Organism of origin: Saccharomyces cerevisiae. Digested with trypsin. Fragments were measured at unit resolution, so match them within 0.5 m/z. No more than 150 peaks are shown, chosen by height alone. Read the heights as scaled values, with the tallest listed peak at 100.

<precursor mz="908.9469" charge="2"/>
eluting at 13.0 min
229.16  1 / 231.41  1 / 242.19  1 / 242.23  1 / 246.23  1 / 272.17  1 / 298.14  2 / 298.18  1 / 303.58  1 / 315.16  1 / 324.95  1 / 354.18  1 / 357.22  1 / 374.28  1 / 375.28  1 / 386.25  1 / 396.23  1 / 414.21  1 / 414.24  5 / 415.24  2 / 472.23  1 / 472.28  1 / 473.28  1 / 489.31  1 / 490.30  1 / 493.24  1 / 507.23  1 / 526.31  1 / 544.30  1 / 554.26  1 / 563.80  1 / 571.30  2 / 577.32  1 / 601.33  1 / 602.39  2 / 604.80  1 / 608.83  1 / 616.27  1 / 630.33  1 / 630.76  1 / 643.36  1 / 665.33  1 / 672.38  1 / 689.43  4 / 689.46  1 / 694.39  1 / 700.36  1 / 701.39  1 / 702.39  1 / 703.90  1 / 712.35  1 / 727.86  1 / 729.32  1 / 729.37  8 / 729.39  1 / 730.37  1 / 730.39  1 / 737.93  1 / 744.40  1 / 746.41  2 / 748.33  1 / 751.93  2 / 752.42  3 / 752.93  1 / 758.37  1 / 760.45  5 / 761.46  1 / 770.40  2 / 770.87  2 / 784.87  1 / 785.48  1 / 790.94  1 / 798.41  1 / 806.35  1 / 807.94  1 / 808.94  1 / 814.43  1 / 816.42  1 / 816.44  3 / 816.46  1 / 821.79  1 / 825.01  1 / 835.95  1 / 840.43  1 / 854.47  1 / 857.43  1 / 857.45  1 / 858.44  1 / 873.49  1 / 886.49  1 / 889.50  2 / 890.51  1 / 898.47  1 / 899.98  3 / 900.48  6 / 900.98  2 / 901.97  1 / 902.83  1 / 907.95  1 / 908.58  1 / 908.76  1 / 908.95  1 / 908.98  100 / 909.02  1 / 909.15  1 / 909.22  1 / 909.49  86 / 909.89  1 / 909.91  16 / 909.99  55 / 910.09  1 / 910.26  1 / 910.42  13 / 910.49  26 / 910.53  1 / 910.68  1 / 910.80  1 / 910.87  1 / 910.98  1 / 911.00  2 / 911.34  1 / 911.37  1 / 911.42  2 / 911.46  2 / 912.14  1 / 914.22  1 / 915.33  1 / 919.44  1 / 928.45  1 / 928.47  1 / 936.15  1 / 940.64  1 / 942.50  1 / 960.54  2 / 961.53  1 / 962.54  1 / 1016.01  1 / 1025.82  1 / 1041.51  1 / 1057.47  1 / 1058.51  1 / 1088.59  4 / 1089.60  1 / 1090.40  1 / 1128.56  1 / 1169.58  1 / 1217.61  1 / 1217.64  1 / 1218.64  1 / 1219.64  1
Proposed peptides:
1) GQEVK[+58.0055]EQAEASIDNLK, 0.75
2) none of these, 0.25
Precursor neutral mass: 1815.879 Da
Matched peaks: 242.19 y2-H2O, 298.14 b3-NH3, 315.16 b3, 357.22 y3-NH3, 374.28 y3, 386.25 a4, 396.23 b4-H2O, 414.24 b4, 415.24 b4 13C, 472.28 y4-NH3, 489.31 y4, 602.39 y5, 672.38 y6-NH3, 689.43 y6, 701.39 a6, 702.39 y12²⁺, 712.35 b6-NH3, 729.37 b6, 751.93 y13²⁺, 760.45 y7, 761.46 y7 13C, 816.44 y14²⁺, 840.43 b7-NH3, 857.45 b7, 889.50 y8, 890.51 y8 13C, 899.98 prec-H2O²⁺, 911.42 b8-NH3, 928.47 b8, 942.50 y9-H2O, 960.54 y9, 961.53 y9 13C, 1057.47 b9, 1088.59 y10, 1089.60 y10 13C, 1128.56 b10, 1217.64 y11, 1218.64 y11 13C